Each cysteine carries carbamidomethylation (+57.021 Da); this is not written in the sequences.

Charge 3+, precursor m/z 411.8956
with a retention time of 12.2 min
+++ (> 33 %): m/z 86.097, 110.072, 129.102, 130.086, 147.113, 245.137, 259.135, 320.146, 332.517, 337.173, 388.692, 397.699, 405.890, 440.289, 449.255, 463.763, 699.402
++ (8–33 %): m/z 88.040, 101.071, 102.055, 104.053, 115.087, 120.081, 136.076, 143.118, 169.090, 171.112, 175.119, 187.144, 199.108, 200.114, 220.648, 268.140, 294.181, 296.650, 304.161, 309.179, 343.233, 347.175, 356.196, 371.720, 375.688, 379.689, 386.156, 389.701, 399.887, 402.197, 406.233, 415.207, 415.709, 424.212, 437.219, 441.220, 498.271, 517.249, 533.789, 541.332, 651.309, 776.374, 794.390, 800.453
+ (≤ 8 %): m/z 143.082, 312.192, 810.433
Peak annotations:
147.113,y1 +K
343.233,y3 +PV
440.289,y4 +P
220.648,y4++
541.332,y5 +T
699.402,y7 +GT
800.453,y8 +T
449.255,y9++ +P
200.114,b1 +[Carbamyl]-R
337.173,b2 +H
169.090,b2++
268.140,b4++ +PT
296.650,b5++ +G
347.175,b6++ +T
794.390,b7 +T
397.699,b7++
129.102,y1-H2O
130.086,y1-NH3
320.146,b2-NH3
259.135,b4-H2O++
776.374,b7-H2O
388.692,b7-H2O++
437.219,b8-H2O++
309.179,a2
406.233,a3
405.890,p-H2O+++
171.112,PT-CO internal
199.108,PT internal
294.181,PPV internal
110.072,immonium H
Match: [Carbamyl]-RHPTGTTPPVK (confidence 0.99)
PTMs: carbamylation on the N-terminus
Elemental formula: C53H88N18O16
Theoretical neutral mass: 1232.6626 Da
Precursor error: +1.9 ppm
Matched intensity: 63%
Organism: Homo sapiens

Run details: Species: Homo sapiens. The sample: strain: U2OS; treatment: hydroxyurea; time: 24 h; extract: His10-SUMO-2 conjugate purification (denaturing). Proteins were subjected to digestion with trypsin. Fragmentation by HCD.